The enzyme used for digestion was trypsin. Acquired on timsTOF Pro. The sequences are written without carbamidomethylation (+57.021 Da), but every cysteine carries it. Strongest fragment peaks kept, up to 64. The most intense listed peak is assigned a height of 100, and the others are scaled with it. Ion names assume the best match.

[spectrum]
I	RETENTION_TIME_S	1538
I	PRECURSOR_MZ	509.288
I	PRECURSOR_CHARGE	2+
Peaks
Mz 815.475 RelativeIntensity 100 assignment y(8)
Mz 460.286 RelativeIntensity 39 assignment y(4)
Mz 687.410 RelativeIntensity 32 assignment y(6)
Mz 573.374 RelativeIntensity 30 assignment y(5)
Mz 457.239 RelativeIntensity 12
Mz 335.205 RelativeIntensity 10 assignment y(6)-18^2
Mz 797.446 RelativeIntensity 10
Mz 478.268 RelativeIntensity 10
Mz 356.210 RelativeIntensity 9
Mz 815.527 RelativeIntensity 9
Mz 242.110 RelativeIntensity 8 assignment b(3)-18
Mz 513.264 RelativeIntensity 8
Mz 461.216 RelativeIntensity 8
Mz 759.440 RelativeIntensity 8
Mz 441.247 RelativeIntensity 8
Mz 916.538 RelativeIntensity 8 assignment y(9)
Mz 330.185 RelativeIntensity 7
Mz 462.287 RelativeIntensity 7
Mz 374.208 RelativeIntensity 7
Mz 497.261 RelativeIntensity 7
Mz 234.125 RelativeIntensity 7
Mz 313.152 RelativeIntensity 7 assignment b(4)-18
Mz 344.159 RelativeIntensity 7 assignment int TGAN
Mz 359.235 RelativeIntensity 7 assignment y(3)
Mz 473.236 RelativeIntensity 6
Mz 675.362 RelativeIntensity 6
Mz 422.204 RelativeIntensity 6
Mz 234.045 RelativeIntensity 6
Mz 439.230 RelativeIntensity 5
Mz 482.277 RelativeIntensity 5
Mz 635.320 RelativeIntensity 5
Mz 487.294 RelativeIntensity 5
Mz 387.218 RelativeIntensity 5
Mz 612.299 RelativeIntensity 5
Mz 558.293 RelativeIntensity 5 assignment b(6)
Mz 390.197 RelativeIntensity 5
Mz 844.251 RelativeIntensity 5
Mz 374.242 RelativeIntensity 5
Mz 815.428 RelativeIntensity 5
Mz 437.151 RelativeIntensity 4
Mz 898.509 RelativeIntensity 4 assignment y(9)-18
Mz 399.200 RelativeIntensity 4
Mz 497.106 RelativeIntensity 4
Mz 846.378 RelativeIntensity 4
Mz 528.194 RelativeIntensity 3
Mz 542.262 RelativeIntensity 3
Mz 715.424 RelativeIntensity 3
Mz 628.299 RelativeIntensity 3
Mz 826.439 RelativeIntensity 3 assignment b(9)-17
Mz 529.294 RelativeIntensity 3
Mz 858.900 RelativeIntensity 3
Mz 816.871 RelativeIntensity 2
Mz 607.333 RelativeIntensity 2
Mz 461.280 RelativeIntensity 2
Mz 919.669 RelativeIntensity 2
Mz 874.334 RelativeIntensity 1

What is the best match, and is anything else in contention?
  TTGANITIAR [99%]

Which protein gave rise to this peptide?
TonB-linked outer membrane protein, SusC/RagA family (SAMN05444388_10710, A0A1M5QGJ0), residues 377 to 386.

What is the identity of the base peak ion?
Peak m/z 815.475 -> y(8): the last 8 residues (GANITIAR), charge 1+.

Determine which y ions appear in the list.
y3, y4, y5, y6, y8 and y9.

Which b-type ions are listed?
b6.